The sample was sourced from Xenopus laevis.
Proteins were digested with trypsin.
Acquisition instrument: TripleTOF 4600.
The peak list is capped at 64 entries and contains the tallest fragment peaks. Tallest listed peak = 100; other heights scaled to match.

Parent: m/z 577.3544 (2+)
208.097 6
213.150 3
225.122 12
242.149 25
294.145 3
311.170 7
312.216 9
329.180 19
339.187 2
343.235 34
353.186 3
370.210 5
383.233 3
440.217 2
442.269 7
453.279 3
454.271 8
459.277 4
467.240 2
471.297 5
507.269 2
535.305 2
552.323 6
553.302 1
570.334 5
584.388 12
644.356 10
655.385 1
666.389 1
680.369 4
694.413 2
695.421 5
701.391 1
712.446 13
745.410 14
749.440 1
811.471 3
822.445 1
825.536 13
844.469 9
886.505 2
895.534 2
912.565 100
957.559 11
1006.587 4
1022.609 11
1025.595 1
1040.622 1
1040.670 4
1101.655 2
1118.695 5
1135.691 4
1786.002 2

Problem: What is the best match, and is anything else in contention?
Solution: LQSLQLQPVK
Certainty: near certain

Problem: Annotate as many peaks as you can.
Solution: 343.235 (y3+), 471.297 (y4+), 584.388 (y5+), 712.446 (y6+), 825.536 (y7+), 912.565 (y8+), 1040.622 (y9+), 242.149 (b2+), 329.180 (b3+), 442.269 (b4+), 570.334 (b5+), 811.471 (b7+), 454.271 (y4-NH3+), 695.421 (y6-NH3+), 895.534 (y8-NH3+), 1022.609 (y9-H2O+), 225.122 (b2-NH3+), 311.170 (b3-H2O+), 552.323 (b5-H2O+), 553.302 (b5-NH3+), 666.389 (b6-NH3+), 370.210 (int(QLQ))

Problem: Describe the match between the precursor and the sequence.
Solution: Calc. m/z 577.3506, error +6.6 ppm.